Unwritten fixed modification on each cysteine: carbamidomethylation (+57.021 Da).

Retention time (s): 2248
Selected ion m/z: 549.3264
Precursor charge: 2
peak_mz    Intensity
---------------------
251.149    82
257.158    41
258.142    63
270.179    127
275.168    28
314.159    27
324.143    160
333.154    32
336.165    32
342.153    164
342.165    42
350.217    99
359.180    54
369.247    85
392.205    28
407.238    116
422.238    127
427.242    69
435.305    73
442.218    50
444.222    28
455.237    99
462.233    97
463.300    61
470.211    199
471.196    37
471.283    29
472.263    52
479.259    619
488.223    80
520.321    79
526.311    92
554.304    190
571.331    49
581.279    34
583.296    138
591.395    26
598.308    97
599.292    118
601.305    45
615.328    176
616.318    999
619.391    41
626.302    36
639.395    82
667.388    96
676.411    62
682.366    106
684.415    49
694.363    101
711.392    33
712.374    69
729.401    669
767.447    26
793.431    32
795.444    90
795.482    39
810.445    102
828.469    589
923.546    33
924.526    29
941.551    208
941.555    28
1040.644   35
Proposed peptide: GVIVLHGFQK (confidence 0.70); else GVVILHGFQK (confidence 0.05)
Annotation for the first candidate: 616.318 (y5+) | 729.401 (y6+) | 479.259 (y4+) | 828.469 (y7+) | 470.211 (int(HGFQ)) | 342.153 (int(HGF)) | 270.179 (b3+) | 422.238 (y3+) | 599.292 (y5-NH3+) | 407.238 (int(VLHG)) | 350.217 (int(VLH)) | 455.237 (int(LHGF)) | 462.233 (y4-NH3+) | 369.247 (b4+) | 251.149 (int(LH)) | 712.374 (y6-NH3+) | 258.142 (y2-NH3+) | 676.411 (b7+) | 463.300 (int(IVLH)) | 619.391 (b6+) | 257.158 (y2-H2O+) | 333.154 (int(GFQ)) | 471.283 (y8++) | 924.526 (y8-NH3+) | 275.168 (y2+) | 941.555 (y8+) | 591.395 (a6+)

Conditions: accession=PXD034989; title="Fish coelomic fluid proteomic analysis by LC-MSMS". The protein sample was treated with trypsin for digestion. Tandem mass spectra were obtained on timsTOF Pro.